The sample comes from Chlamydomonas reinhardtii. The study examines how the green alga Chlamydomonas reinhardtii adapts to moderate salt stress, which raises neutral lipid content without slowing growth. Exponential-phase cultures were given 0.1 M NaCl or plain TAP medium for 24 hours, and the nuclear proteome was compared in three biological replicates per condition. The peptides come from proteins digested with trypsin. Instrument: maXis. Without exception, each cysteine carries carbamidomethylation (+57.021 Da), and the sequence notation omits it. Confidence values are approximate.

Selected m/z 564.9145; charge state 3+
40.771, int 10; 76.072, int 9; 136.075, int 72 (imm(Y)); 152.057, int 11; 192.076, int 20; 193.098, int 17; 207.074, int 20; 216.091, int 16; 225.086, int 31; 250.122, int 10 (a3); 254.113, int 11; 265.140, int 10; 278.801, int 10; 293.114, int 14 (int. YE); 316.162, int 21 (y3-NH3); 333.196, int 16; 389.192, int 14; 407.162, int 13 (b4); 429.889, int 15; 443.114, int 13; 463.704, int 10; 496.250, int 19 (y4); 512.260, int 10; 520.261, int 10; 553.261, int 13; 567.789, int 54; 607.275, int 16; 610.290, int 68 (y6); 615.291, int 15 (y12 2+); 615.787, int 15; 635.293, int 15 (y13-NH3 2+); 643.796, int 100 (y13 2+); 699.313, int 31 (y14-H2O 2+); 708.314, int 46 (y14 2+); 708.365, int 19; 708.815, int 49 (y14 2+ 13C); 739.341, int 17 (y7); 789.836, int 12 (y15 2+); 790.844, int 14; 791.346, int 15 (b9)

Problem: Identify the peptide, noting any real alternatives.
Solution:
* GGYEGGRGGYEGGYSAR (very strong)

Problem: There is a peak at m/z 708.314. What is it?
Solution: m/z 708.314 is assigned as y14 2+, that is, the last 14 residues (EGGRGGYEGGYSAR), charge 2+.